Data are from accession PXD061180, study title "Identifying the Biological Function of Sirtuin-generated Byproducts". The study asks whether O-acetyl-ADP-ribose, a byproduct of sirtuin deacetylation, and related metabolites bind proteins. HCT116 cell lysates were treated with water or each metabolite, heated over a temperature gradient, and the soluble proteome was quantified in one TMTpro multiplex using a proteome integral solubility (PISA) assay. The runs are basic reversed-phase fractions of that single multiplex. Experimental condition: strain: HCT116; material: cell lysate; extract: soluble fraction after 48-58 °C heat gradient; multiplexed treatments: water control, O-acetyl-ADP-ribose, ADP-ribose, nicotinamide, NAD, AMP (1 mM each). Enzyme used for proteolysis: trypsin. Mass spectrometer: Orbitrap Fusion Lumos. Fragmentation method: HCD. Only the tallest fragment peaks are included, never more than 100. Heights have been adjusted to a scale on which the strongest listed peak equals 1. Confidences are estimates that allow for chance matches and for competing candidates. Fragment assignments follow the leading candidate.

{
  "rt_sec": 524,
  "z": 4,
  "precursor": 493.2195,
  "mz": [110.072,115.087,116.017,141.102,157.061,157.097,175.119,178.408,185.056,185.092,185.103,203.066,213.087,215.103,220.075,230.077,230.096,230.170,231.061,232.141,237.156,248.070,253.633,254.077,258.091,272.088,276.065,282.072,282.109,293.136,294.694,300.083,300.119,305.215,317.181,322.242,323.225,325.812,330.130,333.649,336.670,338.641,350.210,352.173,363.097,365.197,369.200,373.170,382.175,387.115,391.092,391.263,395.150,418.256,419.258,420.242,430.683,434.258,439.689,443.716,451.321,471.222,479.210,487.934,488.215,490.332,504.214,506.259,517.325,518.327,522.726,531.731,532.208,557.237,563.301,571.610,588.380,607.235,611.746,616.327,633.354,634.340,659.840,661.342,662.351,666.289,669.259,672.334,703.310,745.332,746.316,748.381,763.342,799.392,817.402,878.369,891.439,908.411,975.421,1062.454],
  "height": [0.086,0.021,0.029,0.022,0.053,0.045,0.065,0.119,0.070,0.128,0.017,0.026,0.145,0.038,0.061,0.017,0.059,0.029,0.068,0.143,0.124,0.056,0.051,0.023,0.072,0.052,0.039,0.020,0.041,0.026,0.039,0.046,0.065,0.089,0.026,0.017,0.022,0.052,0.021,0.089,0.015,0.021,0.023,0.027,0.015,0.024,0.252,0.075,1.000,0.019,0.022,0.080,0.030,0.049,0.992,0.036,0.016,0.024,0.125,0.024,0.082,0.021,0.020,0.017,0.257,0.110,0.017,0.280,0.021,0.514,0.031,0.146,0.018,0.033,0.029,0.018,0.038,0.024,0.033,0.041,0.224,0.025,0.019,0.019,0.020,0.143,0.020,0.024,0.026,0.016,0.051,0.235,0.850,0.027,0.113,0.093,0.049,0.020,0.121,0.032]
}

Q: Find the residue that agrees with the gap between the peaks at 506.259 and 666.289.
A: gap=160.030; residue=cysteine (C) with carbamidomethylation; residue mass=160.031

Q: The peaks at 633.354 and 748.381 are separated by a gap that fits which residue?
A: Measured gap 115.027 versus residue mass 115.027: a match to aspartate (D).

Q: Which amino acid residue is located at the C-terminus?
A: R, that is, arginine.

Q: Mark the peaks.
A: 175.119 -> y1, 232.141 -> y2, 369.200 -> y3, 185.103 -> y3 2+, 506.259 -> y4, 253.633 -> y4 2+, 666.289 -> y5, 333.649 -> y5 2+, 763.342 -> y6, 382.175 -> y6 2+, 878.369 -> y7, 439.689 -> y7 2+, 975.421 -> y8, 488.215 -> y8 2+, 325.812 -> y8 3+, 1062.454 -> y9, 531.731 -> y9 2+, 611.746 -> y10 2+, 669.259 -> y11 2+, 419.258 -> b1, 518.327 -> b2, 633.354 -> b3, 748.381 -> b4, 908.411 -> b5, 352.173 -> y3-NH3, 746.316 -> y6-NH3, 430.683 -> y7-H2O 2+, 479.210 -> y8-H2O 2+, 522.726 -> y9-H2O 2+, 616.327 -> b3-NH3, 391.263 -> a1, 490.332 -> a2, 157.097 -> internal-SP-CO, 185.092 -> internal-SP, 203.066 -> internal-DD-CO, 213.087 -> internal-PD, 215.103 -> internal-VD, 220.075 -> internal-C(+57.02)S-CO, 230.096 -> internal-PC(+57.02)-CO, 231.061 -> internal-DD, 248.070 -> internal-C(+57.02)S, 258.091 -> internal-PC(+57.02), 276.065 -> internal-DC(+57.02), 282.109 -> internal-SPD-H2O, 300.119 -> internal-SPD, 330.130 -> internal-VDD, 363.097 -> internal-DC(+57.02)S, 391.092 -> internal-DDC(+57.02), 395.150 -> internal-PC(+57.02)H, 532.208 -> internal-PC(+57.02)HH, 110.072 -> Imm-H, 305.215 -> whole tag

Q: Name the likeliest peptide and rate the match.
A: (+304.21)-NVDDC(+57.02)SPDPC(+57.02)HHGR - 99%

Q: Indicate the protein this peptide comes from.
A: Neurogenic locus notch homolog protein 3 (NOTCH3, Q9UM47), residues 545 to 558.

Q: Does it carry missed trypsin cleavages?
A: No.

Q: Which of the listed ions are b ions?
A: b1, b2, b3, b4 and b5.

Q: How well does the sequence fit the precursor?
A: With a calculated m/z of 493.2196, the error comes to -0.1 ppm.